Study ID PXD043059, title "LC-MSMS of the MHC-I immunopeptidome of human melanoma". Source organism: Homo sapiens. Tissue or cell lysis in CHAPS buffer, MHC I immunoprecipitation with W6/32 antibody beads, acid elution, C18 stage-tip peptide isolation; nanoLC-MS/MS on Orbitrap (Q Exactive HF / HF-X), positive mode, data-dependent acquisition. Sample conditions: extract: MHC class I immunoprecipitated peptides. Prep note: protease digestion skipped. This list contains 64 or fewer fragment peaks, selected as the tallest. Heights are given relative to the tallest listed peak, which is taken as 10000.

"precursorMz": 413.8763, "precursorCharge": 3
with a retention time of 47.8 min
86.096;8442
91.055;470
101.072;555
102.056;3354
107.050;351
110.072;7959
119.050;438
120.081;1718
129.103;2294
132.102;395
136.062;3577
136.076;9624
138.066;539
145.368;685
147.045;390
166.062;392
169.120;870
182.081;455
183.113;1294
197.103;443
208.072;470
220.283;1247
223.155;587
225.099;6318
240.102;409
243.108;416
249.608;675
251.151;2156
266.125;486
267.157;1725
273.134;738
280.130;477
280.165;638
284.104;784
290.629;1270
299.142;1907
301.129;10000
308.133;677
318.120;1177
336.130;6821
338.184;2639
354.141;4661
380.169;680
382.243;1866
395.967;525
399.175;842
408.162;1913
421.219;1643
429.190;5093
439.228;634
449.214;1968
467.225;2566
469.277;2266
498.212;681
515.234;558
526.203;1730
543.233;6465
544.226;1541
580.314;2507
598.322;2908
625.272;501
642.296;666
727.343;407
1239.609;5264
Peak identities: 86.096 imm(L/I), 101.072 imm(Q), 102.056 imm(E), 110.072 imm(H), 132.102 y_1, 136.076 imm(Y), 197.103 int(SH-CO), 223.155 int(HL-CO), 225.099 int(SH), 243.108 int(QN), 251.151 int(HL), 266.125 int(HQ), 273.134 a_2, 301.129 b_2, 336.130 int(ESH-H2O), 338.184 int(SHL), 354.141 int(ESH), 380.169 int(HQN), 382.243 y_3, 429.190 b_3, 467.225 int(ESHL), 469.277 y_4, 498.212 b_8++, 515.234 a_4, 526.203 b_4-NH3, 543.233 b_4, 580.314 y_5-H2O, 598.322 y_5, 625.272 b_5-NH3, 642.296 b_5, 1239.609 parent
Possible sequences: {"YHQNVESHLL": 0.99}
Modified residues: none
Formula: C55H82N16O17
Calculated monoisotopic mass: 1238.6044 Da
Share of listed intensity explained: 74%
Species: Homo sapiens
Precursor neutral mass: 1238.607 Da
Residues the ladder does not order: Y1-H2